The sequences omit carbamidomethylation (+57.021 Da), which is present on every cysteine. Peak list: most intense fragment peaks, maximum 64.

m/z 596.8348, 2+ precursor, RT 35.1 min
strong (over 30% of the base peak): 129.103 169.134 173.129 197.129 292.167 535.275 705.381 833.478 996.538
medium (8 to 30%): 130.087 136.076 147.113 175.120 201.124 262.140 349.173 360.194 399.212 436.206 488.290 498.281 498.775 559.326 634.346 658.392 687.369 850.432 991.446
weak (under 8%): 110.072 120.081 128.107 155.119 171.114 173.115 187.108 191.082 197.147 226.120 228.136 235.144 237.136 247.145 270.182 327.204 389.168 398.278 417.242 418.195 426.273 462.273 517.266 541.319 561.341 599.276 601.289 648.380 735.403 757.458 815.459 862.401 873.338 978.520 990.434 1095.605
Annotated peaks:
147.113  y1 +K
262.140  y2 +D
349.173  y3 +S
436.206  y4 +S
535.275  y5 +V
634.346  y6 +V
705.381  y7 +A
833.478  y8 +K
417.242  y8 2+
996.538  y9 +Y
498.775  y9 2+
1095.605  y10 +V
197.129  b2 +PV
360.194  b3 +Y
488.290  b4 +K
559.326  b5 +A
658.392  b6 +V
757.458  b7 +V
129.103  y1-H2O
130.087  y1-NH3
418.195  y4-H2O
517.266  y5-H2O
687.369  y7-H2O
815.459  y8-H2O
541.319  b5-H2O
169.134  a2
171.114  internal-AV
187.108  internal-VS
270.182  internal-AVV
292.167  internal-YK
389.168  internal-VSSD
398.278  internal-KAVV
462.273  internal-VYKA
136.076  imm Y
Peptide call: PVYKAVVSSDK
How sure: 99%
Lower-ranked matches: none close
Modifications: none | Chemical formula: C54H89N13O17 | Calculated mass: 1191.6499 Da | Precursor error: +4.3 ppm | Share of listed intensity explained: 77% | Bond coverage: 10 of 10 | Protein match: Peptidylprolyl isomerase domain and WD repeat-containing protein 1 (PPWD1, Q96BP3) | Position in protein: 233-243 | Protein's organism: Homo sapiens

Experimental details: In terms of species, the sample is from Homo sapiens. Fragmentation was carried out by HCD.